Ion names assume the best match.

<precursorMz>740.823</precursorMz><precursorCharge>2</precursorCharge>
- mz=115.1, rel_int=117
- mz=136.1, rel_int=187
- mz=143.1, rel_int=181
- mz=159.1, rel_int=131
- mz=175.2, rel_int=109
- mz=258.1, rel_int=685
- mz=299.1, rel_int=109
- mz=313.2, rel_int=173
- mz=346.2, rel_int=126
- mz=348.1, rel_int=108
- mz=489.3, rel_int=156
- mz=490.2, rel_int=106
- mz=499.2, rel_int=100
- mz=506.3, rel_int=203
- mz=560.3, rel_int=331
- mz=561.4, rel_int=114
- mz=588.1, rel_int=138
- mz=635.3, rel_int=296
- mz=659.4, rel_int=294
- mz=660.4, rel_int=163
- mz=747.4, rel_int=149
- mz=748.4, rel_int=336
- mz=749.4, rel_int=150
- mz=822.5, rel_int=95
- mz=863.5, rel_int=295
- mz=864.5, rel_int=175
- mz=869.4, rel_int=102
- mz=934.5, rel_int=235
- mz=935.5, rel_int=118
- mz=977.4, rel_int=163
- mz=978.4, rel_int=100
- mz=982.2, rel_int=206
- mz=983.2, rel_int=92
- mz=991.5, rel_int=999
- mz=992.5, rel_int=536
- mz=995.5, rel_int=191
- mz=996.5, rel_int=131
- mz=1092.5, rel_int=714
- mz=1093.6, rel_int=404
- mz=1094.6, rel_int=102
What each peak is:
- 175.2: y1 +R
- 506.3: y4 +AMT(+27.99)
- 635.3: y5 +E
- 748.4: y6 +I
- 863.5: y7 +D
- 934.5: y8 +A
- 991.5: y9 +G
- 1092.5: y10 +T
- 143.1: b2 +AA
- 258.1: b3 +D
- 490.2: b5 +MT
- 489.3: y4-NH3
- 115.1: a2
- 749.4: y6 iso1
- 864.5: y7 iso1
- 935.5: y8 iso1
- 992.5: y9 iso1
- 1093.6: y10 iso1
What it could be:
1. AADMTGADIEAMT(+27.99)R: fairly confident, 85%
2. anything else: doubtful, 15%
Calculated monoisotopic mass: 1479.6334 Da; Explained intensity: 64%; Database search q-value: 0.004; Precursor neutral mass: 1479.631 Da

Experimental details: Protease used: trypsin. Mass spectrometer Orbitrap Fusion, fragmentation HCD. MS2 resolution: low (0.5 m/z tolerance).